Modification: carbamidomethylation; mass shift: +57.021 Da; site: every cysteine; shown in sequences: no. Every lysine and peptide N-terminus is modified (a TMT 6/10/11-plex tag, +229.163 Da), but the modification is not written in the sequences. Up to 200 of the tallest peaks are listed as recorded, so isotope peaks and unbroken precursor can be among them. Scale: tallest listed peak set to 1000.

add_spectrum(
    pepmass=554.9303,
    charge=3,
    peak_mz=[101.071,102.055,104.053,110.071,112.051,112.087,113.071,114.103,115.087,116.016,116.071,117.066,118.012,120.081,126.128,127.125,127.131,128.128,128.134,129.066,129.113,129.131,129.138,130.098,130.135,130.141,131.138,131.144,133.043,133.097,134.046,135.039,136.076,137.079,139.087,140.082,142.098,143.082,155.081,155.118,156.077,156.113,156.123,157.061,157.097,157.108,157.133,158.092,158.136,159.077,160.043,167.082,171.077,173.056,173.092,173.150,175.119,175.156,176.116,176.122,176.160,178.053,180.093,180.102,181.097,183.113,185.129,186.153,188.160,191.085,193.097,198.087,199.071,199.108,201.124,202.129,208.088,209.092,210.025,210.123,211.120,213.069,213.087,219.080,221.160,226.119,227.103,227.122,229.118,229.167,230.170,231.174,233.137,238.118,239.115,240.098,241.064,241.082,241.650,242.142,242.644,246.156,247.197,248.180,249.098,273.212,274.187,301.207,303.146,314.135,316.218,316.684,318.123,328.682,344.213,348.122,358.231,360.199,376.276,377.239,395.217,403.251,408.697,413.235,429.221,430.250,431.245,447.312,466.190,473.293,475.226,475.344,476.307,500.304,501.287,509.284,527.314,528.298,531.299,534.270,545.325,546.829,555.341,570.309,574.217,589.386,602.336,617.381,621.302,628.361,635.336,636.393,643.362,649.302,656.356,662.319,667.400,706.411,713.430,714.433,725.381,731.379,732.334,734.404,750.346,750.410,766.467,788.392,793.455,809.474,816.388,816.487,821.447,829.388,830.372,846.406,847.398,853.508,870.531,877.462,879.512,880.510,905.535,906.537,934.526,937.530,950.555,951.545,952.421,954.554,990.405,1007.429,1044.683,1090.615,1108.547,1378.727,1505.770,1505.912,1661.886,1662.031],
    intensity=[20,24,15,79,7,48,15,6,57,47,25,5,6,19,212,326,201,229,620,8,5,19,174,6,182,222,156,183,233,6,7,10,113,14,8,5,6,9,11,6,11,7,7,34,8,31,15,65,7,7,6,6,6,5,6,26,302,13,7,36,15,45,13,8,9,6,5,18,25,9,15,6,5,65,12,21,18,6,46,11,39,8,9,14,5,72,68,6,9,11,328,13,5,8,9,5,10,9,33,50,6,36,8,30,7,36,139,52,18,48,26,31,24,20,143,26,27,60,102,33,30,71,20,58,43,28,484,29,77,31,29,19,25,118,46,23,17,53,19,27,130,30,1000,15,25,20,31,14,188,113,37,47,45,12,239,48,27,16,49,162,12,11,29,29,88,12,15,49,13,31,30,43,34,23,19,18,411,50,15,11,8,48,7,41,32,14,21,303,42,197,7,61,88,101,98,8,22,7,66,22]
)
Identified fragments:
mz,ion
128.134,reporter
431.245,b2
847.398,y7
230.170,whole tag
127.125,reporter
175.119,y1
656.356,b4
133.043,immonium C(cam)
128.128,reporter
130.141,reporter
126.128,reporter
127.131,reporter
621.302,y5
131.144,reporter
130.135,reporter
129.138,reporter
131.138,reporter
344.213,b1
274.187,y2
500.304,a3
628.361,a4
750.346,y6
403.251,a2
158.092,y1-NH3
1007.429,y8
413.235,b2-H2O
528.298,b3
788.392,a5
112.087,immonium R-NH3
314.135,int PES
176.122,y1+i
157.108,y1-H2O
816.388,b5
732.334,y6-H2O
534.270,y4
348.122,int ESM
316.218,a1
574.217,int PESME
102.055,immonium E
829.388,y7-H2O
101.071,immonium Q
830.372,y7-NH3
129.131,reporter
104.053,immonium M
231.174,whole tag+i
134.046,immonium C(cam)+i
990.405,y8-NH3
129.113,immonium R
Peptide call: NSPQCPESMEVR - 0.99
Modified residues: only the fixed ones; Calculated mass: 1661.7704 Da; Error: -0.8 ppm; Matched intensity: 53%; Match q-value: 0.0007; Protein match: Lipopolysaccharide-responsive and beige-like anchor protein (LRBA, P50851); Protein's organism: Homo sapiens; Order not fixed by the main ion series: M9-E10

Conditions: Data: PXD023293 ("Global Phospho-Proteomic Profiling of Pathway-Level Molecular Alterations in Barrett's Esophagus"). Sample from Homo sapiens. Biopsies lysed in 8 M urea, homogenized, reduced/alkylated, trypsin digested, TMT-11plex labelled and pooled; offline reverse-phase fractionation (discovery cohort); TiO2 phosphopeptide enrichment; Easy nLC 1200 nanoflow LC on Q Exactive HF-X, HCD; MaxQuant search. Conditions of this sample: material: esophageal biopsy; multiplexed: Barrett's esophagus, paired adjacent normal and non-Barrett's control biopsies. The protein sample was treated with trypsin for digestion. The mass spectrometer used for acquisition was Q Exactive HF-X. Charge deconvolution was applied to those fragments whose charge was readable.